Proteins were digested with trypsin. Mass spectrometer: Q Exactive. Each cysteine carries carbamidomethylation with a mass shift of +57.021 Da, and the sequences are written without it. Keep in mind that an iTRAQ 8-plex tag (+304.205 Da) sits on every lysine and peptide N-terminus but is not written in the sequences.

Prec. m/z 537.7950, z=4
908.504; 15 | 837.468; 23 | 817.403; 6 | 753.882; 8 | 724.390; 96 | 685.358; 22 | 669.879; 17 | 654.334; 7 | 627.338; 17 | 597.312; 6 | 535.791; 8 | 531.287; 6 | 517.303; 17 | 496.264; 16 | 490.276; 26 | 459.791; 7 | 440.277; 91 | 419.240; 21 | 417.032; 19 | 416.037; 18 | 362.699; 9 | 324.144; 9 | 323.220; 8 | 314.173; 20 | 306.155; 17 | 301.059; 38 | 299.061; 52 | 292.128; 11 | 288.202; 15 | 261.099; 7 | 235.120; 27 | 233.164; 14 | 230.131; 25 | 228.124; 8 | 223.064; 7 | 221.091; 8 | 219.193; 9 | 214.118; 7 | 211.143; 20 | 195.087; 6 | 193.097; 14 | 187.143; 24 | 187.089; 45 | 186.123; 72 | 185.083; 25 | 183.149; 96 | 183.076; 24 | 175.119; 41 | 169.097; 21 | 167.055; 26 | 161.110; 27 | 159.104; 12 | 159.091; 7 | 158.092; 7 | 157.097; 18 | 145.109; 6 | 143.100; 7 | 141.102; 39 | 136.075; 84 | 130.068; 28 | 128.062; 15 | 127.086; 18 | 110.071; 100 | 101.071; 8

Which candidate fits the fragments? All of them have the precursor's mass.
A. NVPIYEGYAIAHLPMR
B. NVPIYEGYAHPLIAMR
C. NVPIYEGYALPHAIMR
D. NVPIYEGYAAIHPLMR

C. Matching b and y ions: 7 for A, 6 for B, 10 for C and 5 for D.

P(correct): 0.99
Fragment ions: 175.119 = y(1), 306.155 = y(2), 419.240 = y(3), 490.276 = y(4), 627.338 = y(5), 314.173 = y(5)^2+, 724.390 = y(6), 362.699 = y(6)^2+, 837.468 = y(7), 908.504 = y(8), 158.092 = y(1)-17, 292.128 = internal GYA, 110.071 = imm(H), 136.075 = imm(Y)